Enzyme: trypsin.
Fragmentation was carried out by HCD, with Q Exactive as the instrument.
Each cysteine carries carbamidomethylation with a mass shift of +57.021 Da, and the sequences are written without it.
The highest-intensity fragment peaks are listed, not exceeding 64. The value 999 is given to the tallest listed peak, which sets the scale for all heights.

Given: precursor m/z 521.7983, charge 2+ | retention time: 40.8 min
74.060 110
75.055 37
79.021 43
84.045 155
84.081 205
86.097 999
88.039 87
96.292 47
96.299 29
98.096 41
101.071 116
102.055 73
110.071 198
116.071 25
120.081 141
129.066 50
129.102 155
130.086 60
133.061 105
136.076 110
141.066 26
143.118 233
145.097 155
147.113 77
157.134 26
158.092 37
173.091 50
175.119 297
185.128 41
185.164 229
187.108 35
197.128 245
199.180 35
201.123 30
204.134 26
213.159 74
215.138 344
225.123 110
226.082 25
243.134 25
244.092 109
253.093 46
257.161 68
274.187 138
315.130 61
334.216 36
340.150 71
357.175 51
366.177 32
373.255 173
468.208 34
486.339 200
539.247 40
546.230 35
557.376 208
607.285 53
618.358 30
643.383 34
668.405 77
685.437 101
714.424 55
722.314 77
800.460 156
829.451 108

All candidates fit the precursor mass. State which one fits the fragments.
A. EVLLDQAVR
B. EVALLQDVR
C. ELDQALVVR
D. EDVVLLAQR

The peptide is ELDQALVVR (C). Matched b and y ions stand at 2 for A, 2 for B, 8 for C and 1 for D.

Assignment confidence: very high, 99%
Fragment annotation:
84.045: Imm-E-H2O
86.097: Imm-L/I
88.039: Imm-D
101.071: Imm-Q
102.055: a(1)
157.134: internal-AL-CO
158.092: y(1)-NH3
175.119: y(1)
185.128: internal-AL
185.164: internal-LV-CO
213.159: internal-LV
215.138: a(2)
225.123: b(2)-H2O
243.134: b(2)
244.092: internal-DQ
257.161: y(2)-NH3
274.187: y(2)
315.130: internal-DQA
340.150: b(3)-H2O
357.175: internal-LDQ
373.255: y(3)
468.208: b(4)-H2O
486.339: y(4)
539.247: b(5)-H2O
557.376: y(5)
668.405: y(6)-NH3
685.437: y(6)
800.460: y(7)